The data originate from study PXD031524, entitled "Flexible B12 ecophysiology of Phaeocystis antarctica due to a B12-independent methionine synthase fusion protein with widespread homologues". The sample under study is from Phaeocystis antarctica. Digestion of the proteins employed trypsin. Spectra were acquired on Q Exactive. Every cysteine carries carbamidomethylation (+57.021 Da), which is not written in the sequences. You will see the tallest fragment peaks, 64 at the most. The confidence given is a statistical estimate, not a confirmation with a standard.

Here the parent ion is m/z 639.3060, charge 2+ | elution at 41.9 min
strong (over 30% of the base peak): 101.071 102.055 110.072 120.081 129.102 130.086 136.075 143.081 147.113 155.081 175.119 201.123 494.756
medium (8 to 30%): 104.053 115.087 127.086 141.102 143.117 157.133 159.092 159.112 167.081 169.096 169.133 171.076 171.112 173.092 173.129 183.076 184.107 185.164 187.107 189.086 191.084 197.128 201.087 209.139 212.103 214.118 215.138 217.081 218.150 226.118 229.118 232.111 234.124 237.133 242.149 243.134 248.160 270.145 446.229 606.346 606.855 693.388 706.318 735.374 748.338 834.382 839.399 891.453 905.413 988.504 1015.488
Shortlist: {"QMLAGALDDDTK": "90%"}
PTMs: none | Mass error: +0.4 ppm | Intensity explained: 20% | Cleavages seen: 5 of 11 | Neutral mass: 1276.597 Da | Order not fixed by the main ion series: Q1-L3, G5-A6, L7-D10
Ions assigned: a(1) (101.071), immonium M (104.053), y(1)-H2O (129.102), y(1)-NH3 (130.086), y(1) (147.113), a(2) (232.111), y(2) (248.160), y(6) (706.318), y(8) (834.382), y(9) (905.413)